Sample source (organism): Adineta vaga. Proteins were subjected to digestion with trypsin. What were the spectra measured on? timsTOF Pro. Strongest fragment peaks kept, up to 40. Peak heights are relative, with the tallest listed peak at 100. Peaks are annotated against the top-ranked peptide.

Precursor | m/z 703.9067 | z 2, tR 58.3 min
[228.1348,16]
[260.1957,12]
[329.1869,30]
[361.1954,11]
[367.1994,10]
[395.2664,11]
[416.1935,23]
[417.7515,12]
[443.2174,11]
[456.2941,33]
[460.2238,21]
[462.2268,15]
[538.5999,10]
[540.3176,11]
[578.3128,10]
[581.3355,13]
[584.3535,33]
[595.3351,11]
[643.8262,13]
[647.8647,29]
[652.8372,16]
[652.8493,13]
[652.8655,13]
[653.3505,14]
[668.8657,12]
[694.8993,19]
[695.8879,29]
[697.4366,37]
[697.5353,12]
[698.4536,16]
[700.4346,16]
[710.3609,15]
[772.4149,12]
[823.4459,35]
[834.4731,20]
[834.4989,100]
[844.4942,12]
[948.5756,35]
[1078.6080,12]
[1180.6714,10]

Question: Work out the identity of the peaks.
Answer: 456.2941 (y4), 584.3535 (y5 +Q), 697.4366 (y6 +L), 834.4989 (y7 +H), 417.7515 (y7 2+), 228.1348 (b2 +LN), 460.2238 (b4 +TM), 710.3609 (b6 +IH), 823.4459 (b7 +L), 581.3355 (y10-H2O 2+), 694.8993 (precursor-H2O 2+)

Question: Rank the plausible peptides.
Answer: LNTMIHLQPAIR
Match confidence: high

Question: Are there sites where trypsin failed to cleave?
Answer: No.

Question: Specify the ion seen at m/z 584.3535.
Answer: The peak at m/z 584.3535 is assigned to y5, which represents the last 5 residues (QPAIR), charge 1+.